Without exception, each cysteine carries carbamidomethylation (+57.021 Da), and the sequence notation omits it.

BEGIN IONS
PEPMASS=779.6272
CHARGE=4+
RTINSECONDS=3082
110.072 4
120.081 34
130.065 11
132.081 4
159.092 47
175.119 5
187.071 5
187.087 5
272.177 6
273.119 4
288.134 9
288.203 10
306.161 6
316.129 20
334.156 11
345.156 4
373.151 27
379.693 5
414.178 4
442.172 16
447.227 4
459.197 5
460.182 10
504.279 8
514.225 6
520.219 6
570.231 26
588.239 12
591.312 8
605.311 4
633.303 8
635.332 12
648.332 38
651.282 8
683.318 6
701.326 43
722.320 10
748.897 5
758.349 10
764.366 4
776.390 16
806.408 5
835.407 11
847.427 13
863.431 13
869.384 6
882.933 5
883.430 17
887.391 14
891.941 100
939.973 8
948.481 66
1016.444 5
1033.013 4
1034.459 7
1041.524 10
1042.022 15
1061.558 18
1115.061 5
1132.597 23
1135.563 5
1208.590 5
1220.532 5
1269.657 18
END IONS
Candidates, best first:
* (-17.03)-QGFGSQLGEFWLGNDNIHALTAQGSSELR - 99%
Matched intensity: 89%
Backbone bonds with an ion: 24 of 28
Protein: Ficolin-1 (FCN1, O00602)
Location: 177-205
Organism: Homo sapiens
Order not shown by the fragments: Q1-F3, N16-I17, S26-E27
Peak labels: H immonium 110.072 | F immonium 120.081 | W immonium 159.092 | y1 175.119 | GE internal 187.071 | GSQ internal 273.119 | a3 288.134 | y2 288.203 | FW-CO internal 306.161 | b3 316.129 | FW internal 334.156 | a4 345.156 | b4 373.151 | y7-H2O++ 379.693 | b5-H2O 442.172 | LGEF internal 447.227 | b5 460.182 | y4 504.279 | GEFW internal 520.219 | b6-H2O 570.231 | b6 588.239 | y5 591.312 | y12++ 635.332 | y6 648.332 | b7-H2O 683.318 | b7 701.326 | y14++ 748.897 | b8 758.349 | y7 776.390 | y15++ 806.408 | y8 847.427 | y16++ 863.431 | b9-H2O 869.384 | y17-H2O++ 882.933 | y17-NH3++ 883.430 | b9 887.391 | y17++ 891.941 | y18-NH3++ 939.973 | y9 948.481 | b10-H2O 1016.444 | y19-NH3++ 1033.013 | b10 1034.459 | y19++ 1041.524 | y19++ 13C 1042.022 | y10 1061.558 | y20++ 1115.061 | y11 1132.597 | b11 1220.532 | y12 1269.657

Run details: organism=Homo sapiens. Peptides were produced with trypsin as the protease. Fragmentation type: HCD.